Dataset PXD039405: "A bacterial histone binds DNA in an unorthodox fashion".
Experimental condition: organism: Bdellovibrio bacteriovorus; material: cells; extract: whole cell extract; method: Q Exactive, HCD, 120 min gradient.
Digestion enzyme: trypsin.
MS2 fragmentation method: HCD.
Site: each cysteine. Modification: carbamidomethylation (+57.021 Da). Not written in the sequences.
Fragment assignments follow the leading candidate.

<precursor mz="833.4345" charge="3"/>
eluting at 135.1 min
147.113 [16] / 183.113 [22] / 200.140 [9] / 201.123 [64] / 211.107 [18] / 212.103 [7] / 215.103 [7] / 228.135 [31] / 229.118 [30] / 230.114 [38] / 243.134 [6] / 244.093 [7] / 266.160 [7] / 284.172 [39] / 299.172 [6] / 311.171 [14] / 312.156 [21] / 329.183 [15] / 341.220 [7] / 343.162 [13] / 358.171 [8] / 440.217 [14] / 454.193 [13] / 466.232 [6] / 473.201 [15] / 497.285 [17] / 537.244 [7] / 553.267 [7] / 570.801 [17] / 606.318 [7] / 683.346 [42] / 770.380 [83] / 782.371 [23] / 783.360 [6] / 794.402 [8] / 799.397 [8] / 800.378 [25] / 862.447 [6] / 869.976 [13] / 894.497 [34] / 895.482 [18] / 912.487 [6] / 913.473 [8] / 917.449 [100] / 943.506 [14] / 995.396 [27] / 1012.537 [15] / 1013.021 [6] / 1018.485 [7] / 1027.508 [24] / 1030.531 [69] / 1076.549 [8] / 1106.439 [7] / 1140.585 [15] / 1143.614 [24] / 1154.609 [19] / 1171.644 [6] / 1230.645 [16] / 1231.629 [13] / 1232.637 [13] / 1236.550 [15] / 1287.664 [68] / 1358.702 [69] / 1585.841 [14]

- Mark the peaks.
  147.11 y1, 284.17 y2, 497.29 y4, 683.35 y6, 770.38 y7, 917.45 y8, 1030.53 y9, 1143.61 y10, 1230.65 y11, 1287.66 y12, 1358.70 y13, 1585.84 y15, 229.12 b2, 800.38 b7, 913.47 b8, 1027.51 b9, 1140.59 b10, 266.16 y2-H2O, 1076.55 y20-NH3++, 211.11 b2-H2O, 312.16 b3-H2O, 440.22 b4-H2O, 782.37 b7-H2O, 783.36 b7-NH3, 201.12 a2, 200.14 internal LN-CO, 212.10 internal TQ-H2O, 215.10 internal DV, 228.14 internal LN, 230.11 internal TQ, 244.09 internal QD, 299.17 internal NIA, 311.17 internal VTQ-H2O, 329.18 internal VTQ, 341.22 internal LNI, 343.16 internal QDV, 358.17 internal TQQ, 473.20 internal TQQD

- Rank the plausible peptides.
  EVTQQDVLNIAGSLLFSGENVHK
Estimated confidence: secure, 99%
Alternative assignments: none found

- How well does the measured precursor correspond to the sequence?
  Theoretical m/z 833.4344; mass error +0.2 ppm.

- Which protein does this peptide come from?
  ABC transporter, ATP-binding protein (Bd3566, Q6MHH8, Bdellovibrio bacteriovorus), residues 388 to 410.

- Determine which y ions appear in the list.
  y1, y2, y4, y6, y7, y8, y9, y10, y11, y12, y13 and y15.